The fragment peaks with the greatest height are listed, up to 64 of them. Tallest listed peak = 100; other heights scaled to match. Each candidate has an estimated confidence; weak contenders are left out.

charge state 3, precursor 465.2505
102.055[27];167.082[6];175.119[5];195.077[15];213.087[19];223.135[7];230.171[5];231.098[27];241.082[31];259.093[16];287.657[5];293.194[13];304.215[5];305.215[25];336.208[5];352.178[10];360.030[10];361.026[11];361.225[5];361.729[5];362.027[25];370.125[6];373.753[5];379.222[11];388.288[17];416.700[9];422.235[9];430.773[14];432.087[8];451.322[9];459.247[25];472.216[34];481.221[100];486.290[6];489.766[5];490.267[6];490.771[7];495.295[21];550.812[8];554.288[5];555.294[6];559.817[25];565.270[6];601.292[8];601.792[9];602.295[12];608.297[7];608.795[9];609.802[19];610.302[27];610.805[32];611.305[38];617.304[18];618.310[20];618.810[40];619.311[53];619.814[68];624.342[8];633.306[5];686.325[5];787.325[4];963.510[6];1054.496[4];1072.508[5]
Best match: unassigned

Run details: This one is from Mus musculus. Recorded for this sample: material: heart. The proteins had been digested by trypsin. Instrument: Orbitrap Fusion Lumos; fragmentation: HCD.